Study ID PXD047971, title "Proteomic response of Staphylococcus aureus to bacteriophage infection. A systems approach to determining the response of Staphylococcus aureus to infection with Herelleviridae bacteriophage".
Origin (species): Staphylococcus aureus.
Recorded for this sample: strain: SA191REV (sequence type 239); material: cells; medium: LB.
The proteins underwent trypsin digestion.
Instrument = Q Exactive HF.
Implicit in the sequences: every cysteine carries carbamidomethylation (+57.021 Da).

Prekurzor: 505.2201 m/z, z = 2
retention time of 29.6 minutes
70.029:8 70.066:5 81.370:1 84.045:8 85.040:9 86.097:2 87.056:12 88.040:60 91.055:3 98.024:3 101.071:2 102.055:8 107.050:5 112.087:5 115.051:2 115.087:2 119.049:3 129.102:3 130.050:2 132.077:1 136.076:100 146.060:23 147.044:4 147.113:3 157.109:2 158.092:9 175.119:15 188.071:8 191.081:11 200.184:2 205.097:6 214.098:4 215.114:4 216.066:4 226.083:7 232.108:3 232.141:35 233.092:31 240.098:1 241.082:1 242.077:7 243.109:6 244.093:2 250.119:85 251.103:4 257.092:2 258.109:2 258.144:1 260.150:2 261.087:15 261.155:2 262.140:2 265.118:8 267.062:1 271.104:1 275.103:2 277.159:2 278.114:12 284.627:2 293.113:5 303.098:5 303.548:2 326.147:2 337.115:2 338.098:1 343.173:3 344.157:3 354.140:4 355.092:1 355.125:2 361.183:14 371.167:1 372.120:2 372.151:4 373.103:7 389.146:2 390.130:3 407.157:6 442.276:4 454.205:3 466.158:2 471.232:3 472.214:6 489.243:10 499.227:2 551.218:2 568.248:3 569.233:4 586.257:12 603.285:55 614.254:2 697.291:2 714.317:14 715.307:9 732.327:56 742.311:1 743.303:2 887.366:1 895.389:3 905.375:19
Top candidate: NYENQEGR (near certain, 99%)
Mods: none
Calculated mass: 1008.4261 Da
Error: -0.4 ppm
Bond coverage: 7 of 7
Observed mass: 1008.426 Da
Peak labels: y1 (175.119), y2 (232.141), y3 (361.183), y4 (489.243), y5 (603.285), y6 (732.327), y7 (895.389), b2 (278.114), b3 (407.157), y1-H2O (157.109), y1-NH3 (158.092), y2-NH3 (215.114), y3-H2O (343.173), y3-NH3 (344.157), y4-H2O (471.232), y4-NH3 (472.214), y5-NH3 (586.257), y6-H2O (714.317), y6-NH3 (715.307), b2-NH3 (261.087), b3-H2O (389.146), b3-NH3 (390.130), a1 (87.056), a2 (250.119), int(EN-H2O) (226.083), int(QE-H2O) (240.098), int(NQ) (243.109), int(EN) (244.093), int(QE) (258.109), int(YE-CO) (265.118), int(YE-H2O) (275.103), int(YE) (293.113), int(ENQ-H2O) (354.140), int(ENQ) (372.151), imm(E-H2O) (84.045), imm(Q) (101.071), imm(E) (102.055), imm(R-NH3) (112.087), imm(Y) (136.076)